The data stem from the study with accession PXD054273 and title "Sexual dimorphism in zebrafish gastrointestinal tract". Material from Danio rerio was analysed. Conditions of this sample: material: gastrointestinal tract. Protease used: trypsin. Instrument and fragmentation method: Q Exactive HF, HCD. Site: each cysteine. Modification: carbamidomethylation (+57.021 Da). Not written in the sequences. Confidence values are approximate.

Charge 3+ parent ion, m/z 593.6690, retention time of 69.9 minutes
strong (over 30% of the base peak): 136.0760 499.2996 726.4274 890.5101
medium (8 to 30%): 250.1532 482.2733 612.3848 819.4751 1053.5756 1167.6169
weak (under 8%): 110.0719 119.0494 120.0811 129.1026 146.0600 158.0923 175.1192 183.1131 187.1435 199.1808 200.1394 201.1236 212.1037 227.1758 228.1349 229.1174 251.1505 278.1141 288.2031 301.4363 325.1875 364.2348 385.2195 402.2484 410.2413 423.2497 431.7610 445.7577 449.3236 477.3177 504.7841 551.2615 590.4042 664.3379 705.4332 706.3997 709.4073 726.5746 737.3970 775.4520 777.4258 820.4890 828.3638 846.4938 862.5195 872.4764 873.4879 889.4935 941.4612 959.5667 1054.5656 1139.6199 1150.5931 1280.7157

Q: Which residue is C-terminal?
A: R, that is, arginine.

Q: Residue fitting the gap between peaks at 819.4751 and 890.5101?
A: Peak-to-peak difference 71.0350; matches alanine (A), residue mass 71.0371.

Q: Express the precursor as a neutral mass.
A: In daltons, 1777.985, from (m/z − 1.00728) × 3.

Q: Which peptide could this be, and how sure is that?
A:
* ILLHLDNAYNIPNLR (prob. 0.99)

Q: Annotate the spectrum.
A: 110.0719 imm(H); 136.0760 imm(Y); 158.0923 y1-NH3; 175.1192 y1; 199.1808 a2; 200.1394 int. NI-CO; 201.1236 int. LD-CO; 212.1037 int. PN; 227.1758 b2; 228.1349 int. NI; 229.1174 int. LD; 250.1532 y4 2+; 251.1505 int. LH; 278.1141 int. YN; 288.2031 y2; 325.1875 int. NIP; 364.2348 int. LLH; 385.2195 y3-NH3; 402.2484 y3; 410.2413 b7 2+; 445.7577 b8 2+; 449.3236 a4; 477.3177 b4; 482.2733 y4-NH3; 499.2996 y4; 590.4042 b5; 612.3848 y5; 705.4332 b6; 709.4073 y6-NH3; 726.4274 y6; 737.3970 b13-H2O 2+; 819.4751 b7; 862.5195 a8; 873.4879 b8-NH3; 889.4935 y7; 890.5101 b8; 1053.5756 b9; 1139.6199 a10; 1150.5931 b10-NH3; 1167.6169 b10

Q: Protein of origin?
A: Aldehyde oxidase 6 (aox6, F1Q5R8), residues 885 to 899.

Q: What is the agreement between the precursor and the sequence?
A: With a calculated m/z of 593.6686, the error comes to +0.7 ppm.